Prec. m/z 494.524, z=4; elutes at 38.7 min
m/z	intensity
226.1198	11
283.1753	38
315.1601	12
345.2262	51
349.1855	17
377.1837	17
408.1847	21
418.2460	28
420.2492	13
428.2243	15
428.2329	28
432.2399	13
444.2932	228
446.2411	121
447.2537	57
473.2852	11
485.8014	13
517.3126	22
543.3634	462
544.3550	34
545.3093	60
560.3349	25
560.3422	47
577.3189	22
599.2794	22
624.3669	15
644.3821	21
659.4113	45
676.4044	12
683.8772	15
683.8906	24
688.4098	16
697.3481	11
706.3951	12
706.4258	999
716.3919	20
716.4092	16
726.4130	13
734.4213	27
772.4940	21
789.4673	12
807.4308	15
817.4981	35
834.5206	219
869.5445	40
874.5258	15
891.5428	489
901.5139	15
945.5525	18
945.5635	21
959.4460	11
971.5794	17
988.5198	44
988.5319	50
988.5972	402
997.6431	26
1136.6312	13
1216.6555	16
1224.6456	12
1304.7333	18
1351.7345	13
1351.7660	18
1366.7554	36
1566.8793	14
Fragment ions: 447.2537 y4; 560.3422 y5 +L; 659.4113 y6 +V; 772.4940 y7 +L; 869.5445 y8 +P; 997.6431 y9 +K; 418.2460 y12+++ +T(-18.01)GD; 1366.7554 y13 +N; 683.8906 y13++; 734.4213 y14++ +T; 1566.8793 y15 +V
Candidate: FFNVTNT(-18.01)GDKPLVLSNVK
Certainty: very low
Lower-ranked matches: FFNVTNTGD(-18.01)KPLVLSNVK, very low
The fragments leave the site open.

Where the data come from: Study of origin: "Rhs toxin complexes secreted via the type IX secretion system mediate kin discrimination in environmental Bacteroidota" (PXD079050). Sample origin: Chryseobacterium nematophagum. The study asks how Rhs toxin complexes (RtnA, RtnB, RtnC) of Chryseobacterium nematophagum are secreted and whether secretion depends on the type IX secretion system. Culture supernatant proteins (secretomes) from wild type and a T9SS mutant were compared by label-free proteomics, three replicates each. Conditions of this sample: material: culture supernatant (secreted proteins); time: overnight culture; extract: TCA precipitation. The digest was prepared with trypsin. Spectra from timsTOF HT.